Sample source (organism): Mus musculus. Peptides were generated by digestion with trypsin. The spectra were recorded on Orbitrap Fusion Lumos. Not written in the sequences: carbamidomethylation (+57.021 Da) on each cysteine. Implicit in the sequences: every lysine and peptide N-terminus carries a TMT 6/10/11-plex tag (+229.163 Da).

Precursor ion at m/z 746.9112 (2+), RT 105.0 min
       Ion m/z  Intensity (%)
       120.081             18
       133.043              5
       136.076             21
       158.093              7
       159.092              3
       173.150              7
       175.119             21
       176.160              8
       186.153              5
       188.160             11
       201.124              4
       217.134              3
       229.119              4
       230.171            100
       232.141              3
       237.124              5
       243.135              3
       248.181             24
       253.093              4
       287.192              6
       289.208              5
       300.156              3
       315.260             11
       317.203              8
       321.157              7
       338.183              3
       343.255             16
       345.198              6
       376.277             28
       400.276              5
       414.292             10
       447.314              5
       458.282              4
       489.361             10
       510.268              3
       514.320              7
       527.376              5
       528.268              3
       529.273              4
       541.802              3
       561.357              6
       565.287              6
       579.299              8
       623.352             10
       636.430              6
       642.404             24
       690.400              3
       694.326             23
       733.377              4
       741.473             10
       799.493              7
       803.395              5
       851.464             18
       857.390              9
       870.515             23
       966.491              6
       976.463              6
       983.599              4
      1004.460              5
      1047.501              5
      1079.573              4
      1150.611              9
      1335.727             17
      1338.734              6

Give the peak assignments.
- intact tag, 230.171
- y1, 376.277
- b4, 694.326
- immonium Y, 136.076
- immonium F, 120.081
- y2, 489.361
- b5, 857.390
- b3, 579.299
- b1, 317.203
- y4, 799.493
- a6, 976.463
- y3, 636.430
- a1, 289.208
- b6, 1004.460

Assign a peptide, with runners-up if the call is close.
{"SFDDYFLK": "99%"}
Apparently also in the isolation window: LALDVEIATYR, charge 2, m/z 746.93; its peaks: y1 175.119, y2 338.183, b2 414.292, y4 510.268, b3 527.376, y5 623.352, b4 642.404, b5 741.473, y7 851.464, b6 870.515, y8 966.491, b7 983.599, y9 1079.573, y10 1150.611